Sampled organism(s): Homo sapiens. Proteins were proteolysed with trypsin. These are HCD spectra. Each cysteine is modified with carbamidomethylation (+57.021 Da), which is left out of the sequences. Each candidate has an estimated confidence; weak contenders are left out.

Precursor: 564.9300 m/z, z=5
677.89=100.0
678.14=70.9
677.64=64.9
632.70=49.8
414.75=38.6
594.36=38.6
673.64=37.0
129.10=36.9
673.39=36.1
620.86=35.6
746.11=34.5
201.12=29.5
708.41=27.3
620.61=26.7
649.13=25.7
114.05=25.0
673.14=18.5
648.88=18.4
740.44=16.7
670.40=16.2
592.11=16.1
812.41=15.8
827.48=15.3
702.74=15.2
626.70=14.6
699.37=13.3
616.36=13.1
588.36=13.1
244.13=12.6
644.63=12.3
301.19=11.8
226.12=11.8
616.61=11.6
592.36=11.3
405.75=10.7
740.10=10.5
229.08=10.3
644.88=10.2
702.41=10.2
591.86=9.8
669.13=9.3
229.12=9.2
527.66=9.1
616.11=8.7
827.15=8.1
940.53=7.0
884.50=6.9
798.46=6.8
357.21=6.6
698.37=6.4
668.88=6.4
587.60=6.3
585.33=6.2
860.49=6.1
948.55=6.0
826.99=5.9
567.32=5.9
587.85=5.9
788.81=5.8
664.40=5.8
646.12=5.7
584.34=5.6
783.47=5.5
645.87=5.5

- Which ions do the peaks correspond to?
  {"114.05": "b1", "129.10": "y1-H2O", "229.08": "b2", "301.19": "y3", "357.21": "internal LDK", "405.75": "y8-H2O++", "414.75": "y8++", "527.66": "y14+++", "592.36": "y11++", "594.36": "y16+++", "632.70": "y17+++", "670.40": "y18+++", "698.37": "b6", "708.41": "y19+++", "746.11": "y20+++", "788.81": "y21+++", "812.41": "b7", "827.15": "y22+++", "827.48": "y22+++ isotope", "948.55": "y17++"}

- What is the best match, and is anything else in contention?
  [+42.0106]-ADLDKLNIDSIIQRLLEVRGSKPGK [0.90]

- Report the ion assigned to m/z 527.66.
  m/z 527.66 represents y14+++, namely the last 14 residues (IQRLLEVRGSKPGK), charge 3+.

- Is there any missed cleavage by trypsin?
  The chain stayed uncut after K5, R14 and R19, which makes 3.

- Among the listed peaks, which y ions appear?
  y3, y8, y11, y14, y16, y17, y18, y19, y20, y21 and y22.

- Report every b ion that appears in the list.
  b1, b2, b6 and b7.